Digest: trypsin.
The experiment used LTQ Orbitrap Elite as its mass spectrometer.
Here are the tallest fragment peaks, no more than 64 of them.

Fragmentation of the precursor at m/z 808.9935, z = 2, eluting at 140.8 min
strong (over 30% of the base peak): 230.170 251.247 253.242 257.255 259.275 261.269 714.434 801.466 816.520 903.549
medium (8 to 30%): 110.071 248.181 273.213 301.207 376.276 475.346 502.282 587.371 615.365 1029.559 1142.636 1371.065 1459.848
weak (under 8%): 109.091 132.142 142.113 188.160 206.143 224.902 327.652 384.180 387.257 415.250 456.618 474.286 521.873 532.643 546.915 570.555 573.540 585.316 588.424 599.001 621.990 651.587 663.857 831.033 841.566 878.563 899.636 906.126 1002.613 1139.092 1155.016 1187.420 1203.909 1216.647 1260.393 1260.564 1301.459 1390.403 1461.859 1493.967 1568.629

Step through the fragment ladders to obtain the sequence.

The neutral mass of the precursor (m/z 808.9935, 2+) is 1615.972 Da.

Beginning at water plus a proton (19.018), read the y ions from the C-terminus:
y1 376.276: +357.258 = K(+229.16)
y2 475.346: +99.070 = V
y3 588.424: +113.078 = L/I
y5 816.520: +228.096 = a gap, perhaps D + L/I, or E + V, or M + P, or N + N
y6 903.549: +87.029 = S
y7 1002.613: +99.064 = V
Whole peptide (MH+) minus the last y ion: 614.37 = a gap that this step does not resolve

b ladder from the N-terminus, baseline proton = 1.007:
b1 301.207: +300.200 = A with the terminal +229.16
b2 415.250: +114.043 = N
b3 502.282: +87.032 = S
b4 615.365: +113.083 = L/I
b5 714.434: +99.069 = V
b6 801.466: +87.032 = S
b8 1029.559: +228.093 = a gap, perhaps D + L/I, or E + V, or M + P, or N + N
b9 1142.636: +113.077 = L/I
MH+ - H2O - last b ion: 456.33 = a gap, perhaps K(+229.16) + V

What the steps support is [TMT6plex]-ANSLVS<gap 228.093>LVK[TMT6plex]; they leave the rest open. Each L may be isoleucine.

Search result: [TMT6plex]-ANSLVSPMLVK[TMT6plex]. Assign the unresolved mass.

228.093 Da is PM, whose residues add up to 228.093.
The peptide's calculated mass is 1615.974 Da.

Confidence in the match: firm, 99%
Peak annotations: y1 = 376.28, y2 = 475.35, y3 = 588.42, y5 = 816.52, y6 = 903.55, y7 = 1002.61, b1 = 301.21, b2 = 415.25, b3 = 502.28, b4 = 615.37, b5 = 714.43, b6 = 801.47, b8 = 1029.56, b9 = 1142.64, a1 = 273.21, a2 = 387.26, a3 = 474.29, a4 = 587.37, cleaved tag = 230.17